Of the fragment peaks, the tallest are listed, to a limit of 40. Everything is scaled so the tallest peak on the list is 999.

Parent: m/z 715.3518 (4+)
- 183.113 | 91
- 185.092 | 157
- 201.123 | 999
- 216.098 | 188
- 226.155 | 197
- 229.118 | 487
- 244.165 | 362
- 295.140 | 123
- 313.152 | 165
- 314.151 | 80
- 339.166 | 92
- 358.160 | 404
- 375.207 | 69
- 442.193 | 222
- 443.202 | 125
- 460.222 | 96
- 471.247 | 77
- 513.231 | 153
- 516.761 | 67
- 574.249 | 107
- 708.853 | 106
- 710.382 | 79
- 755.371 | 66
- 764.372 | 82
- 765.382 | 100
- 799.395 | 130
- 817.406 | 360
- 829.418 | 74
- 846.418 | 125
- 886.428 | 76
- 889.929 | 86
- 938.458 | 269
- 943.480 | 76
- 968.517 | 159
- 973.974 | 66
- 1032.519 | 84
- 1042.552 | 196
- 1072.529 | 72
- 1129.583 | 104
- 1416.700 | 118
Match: DLELPSQEAPSFQGTESPKPC(cam)K(cam)MPK, probability 70%
Observed mass: 2857.378 Da
Annotation:
y2: 244.17
y3: 375.21
y6: 817.41
y8: 1042.55
y9: 1129.58
y12: 1416.70
y12(2+): 708.85
y14(2+): 846.42
y15(2+): 889.93
y16(2+): 938.46
y17(2+): 973.97
y20(3+): 764.37
b2: 229.12
b3: 358.16
b4: 471.25
y2-H2O: 226.16
b7-H2O: 765.38
a2: 201.12
PS internal: 185.09
SQ internal: 216.10
PSQ-H2O internal: 295.14
PSQ internal: 313.15
PSQE internal: 442.19
PSFQ internal: 460.22
PSQEA internal: 513.23
PC(cam)K(cam)M internal: 574.25
PKPC(cam)K(cam)M internal: 799.40

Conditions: Sample organism: Homo sapiens. Experimental condition: material: cells (anti-HA immunoprecipitate); genotype: HA-iRhom2 wild type; treatment: GFP control; medium: DMEM high glucose with 10% FBS; extract: anti-HA pull-down, on-bead tryptic digest. Proteins were subjected to digestion with trypsin. Spectra were recorded on Q Exactive using HCD fragmentation.